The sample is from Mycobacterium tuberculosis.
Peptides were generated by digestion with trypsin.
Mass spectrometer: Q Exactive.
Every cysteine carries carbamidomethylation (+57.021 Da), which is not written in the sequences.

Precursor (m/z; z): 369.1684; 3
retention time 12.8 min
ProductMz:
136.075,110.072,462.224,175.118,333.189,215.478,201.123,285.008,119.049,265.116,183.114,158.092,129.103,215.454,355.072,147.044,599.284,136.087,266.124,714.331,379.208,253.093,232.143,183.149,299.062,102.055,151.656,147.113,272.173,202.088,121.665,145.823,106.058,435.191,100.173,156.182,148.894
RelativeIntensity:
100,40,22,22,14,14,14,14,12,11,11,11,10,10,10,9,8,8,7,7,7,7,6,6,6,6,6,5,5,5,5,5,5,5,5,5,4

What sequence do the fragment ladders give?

Precursor m/z = 369.1684, charge = 3+, neutral mass = 1104.483 Da.

The y ladder begins at 19.018 (water plus a proton) and is read from the C-terminus:
y1 175.118: +156.100 = R
y2 232.143: +57.025 = G
y3 333.189: +101.046 = T
y4 462.224: +129.035 = E
y5 599.284: +137.060 = H
y6 714.331: +115.047 = D
Final y -> MH+: 391.16 = a gap (residues unknown)

The steps fix [391.16 Da]DHETGR, where a mass stands for residues that they leave open.

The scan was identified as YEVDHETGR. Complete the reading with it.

- YEV: calculated 391.174, observed 391.16
Total: 1104.484 Da calculated, 1104.483 Da from the precursor.

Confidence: almost certain
What each peak is: 175.118 [y1]; 232.143 [y2]; 333.189 [y3]; 462.224 [y4]; 599.284 [y5]; 714.331 [y6]; 158.092 [y1-NH3]; 265.116 [a2]; 253.093 [int DH]; 102.055 [immonium E]; 110.072 [immonium H]; 136.075 [immonium Y]